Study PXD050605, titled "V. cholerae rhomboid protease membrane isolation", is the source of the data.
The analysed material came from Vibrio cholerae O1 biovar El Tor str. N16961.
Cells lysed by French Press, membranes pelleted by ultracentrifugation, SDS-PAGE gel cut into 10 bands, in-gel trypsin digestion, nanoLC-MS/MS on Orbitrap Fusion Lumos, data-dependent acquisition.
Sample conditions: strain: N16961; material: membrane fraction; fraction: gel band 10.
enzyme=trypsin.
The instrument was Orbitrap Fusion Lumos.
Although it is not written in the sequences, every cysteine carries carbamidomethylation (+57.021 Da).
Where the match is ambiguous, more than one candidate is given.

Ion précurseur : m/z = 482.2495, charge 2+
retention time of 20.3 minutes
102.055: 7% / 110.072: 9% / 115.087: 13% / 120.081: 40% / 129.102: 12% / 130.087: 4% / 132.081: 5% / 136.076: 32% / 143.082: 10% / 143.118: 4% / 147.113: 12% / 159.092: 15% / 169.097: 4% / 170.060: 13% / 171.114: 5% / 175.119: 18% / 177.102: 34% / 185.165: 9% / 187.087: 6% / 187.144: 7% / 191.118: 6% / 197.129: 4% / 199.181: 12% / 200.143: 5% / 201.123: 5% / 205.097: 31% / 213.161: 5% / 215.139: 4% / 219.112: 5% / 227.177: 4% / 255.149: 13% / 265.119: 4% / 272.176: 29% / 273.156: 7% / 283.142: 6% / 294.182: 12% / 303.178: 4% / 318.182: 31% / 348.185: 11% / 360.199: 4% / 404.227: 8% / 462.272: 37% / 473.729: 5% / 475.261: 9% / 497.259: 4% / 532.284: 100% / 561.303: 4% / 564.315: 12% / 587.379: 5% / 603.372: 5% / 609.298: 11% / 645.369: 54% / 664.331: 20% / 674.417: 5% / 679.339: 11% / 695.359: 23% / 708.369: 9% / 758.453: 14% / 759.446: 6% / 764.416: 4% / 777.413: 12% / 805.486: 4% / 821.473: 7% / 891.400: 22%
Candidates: {"WISDPAFK": "firm"}
Mass error: -1.8 ppm
Backbone bonds with an ion: 5 of 7
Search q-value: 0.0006
From protein: Acyl-coenzyme A dehydrogenase (VC_1740, Q9KRA2)
Position in protein: 8-15
Species: Vibrio cholerae
Neutral mass: 962.484 Da
Stretches of unproven order: S3-D4, P5-A6
Fragment assignments: 120.081: immonium F; 462.272: y4; 272.176: a2; 664.331: y6; 159.092: immonium W; 147.113: y1; 777.413: y7; 294.182: y2; 129.102: y1-H2O; 130.087: y1-NH3
Probable second peptide in the scan: GFLLGATAGR [z=2] - 175.119: y1; 205.097: b2; 303.178: y3; 318.182: b3; 404.227: y4; 475.261: y5; 532.284: y6; 645.369: y7; 758.453: y8